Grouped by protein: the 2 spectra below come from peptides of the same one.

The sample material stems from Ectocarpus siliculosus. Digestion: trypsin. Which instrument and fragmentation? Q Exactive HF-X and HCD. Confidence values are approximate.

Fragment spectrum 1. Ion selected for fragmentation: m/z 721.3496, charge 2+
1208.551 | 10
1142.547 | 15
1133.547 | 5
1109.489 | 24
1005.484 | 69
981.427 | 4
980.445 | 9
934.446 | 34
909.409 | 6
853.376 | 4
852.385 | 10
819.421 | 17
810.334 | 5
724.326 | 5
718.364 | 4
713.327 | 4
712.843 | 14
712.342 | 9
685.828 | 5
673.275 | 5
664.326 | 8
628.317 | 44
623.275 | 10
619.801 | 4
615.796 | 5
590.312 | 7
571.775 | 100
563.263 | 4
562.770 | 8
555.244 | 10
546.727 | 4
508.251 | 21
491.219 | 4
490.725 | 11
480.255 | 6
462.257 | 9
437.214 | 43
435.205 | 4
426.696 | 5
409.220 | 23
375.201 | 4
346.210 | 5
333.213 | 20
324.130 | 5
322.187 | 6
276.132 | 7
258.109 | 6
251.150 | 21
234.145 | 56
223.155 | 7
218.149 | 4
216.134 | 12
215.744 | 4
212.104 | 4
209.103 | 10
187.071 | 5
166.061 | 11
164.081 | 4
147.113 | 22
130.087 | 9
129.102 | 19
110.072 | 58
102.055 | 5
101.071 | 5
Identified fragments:
147.113: y1
234.145: y2
333.213: y3
462.257: y4
590.312: y5
819.421: y7
934.446: y8
1005.484: y9
1142.547: y10
571.775: y10++
628.317: y11++
685.828: y12++
187.071: b2
437.214: b4
508.251: b5
623.275: b6
724.326: b7
852.385: b8
426.696: b8++
980.445: b9
490.725: b9++
1109.489: b10
555.244: b10++
1208.551: b11
129.102: y1-H2O
130.087: y1-NH3
216.134: y2-H2O
562.770: y10-H2O++
563.263: y10-NH3++
619.801: y11-NH3++
546.727: b10-NH3++
409.220: a4
480.255: a5
712.342: parent-H2O++
712.843: parent-NH3++
209.103: internal HA
223.155: internal IH-CO
251.150: internal IH
258.109: internal QE
322.187: internal IHA
324.130: internal HAD
101.071: imm Q
102.055: imm E
110.072: imm H
Putative IDs: {"ADIHADTQQEVSK": 0.99}

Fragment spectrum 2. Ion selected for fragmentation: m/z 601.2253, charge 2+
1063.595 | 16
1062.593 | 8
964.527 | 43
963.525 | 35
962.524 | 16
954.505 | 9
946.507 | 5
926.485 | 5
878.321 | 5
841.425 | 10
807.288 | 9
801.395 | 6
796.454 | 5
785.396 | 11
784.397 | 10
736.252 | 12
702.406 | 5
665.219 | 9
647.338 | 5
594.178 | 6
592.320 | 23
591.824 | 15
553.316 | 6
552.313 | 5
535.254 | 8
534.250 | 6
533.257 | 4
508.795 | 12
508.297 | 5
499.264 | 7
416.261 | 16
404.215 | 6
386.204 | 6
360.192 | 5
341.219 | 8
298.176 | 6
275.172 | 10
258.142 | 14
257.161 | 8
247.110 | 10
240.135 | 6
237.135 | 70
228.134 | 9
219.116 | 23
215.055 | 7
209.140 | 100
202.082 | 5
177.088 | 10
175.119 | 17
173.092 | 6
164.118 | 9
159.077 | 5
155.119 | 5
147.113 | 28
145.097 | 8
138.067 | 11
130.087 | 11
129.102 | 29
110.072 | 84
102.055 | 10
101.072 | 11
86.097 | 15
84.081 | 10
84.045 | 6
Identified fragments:
177.088: y2
594.178: b5
665.219: b6
736.252: b7
807.288: b8
878.321: b9
159.077: y2-H2O
84.045: a1
101.072: imm Q
110.072: imm H
Putative IDs: {"[Gln->pyro-Glu]-QHDDDAAAAM[Oxidation]SA": 0.99}

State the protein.
Uncharacterized protein (Esi_0064_0112, D8LRE0).

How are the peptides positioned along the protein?
ADIHADTQQEVSK (17-29), QHDDDAAAAMSA (160-171).

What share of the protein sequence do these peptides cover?
Coverage 15% (25/171 residues).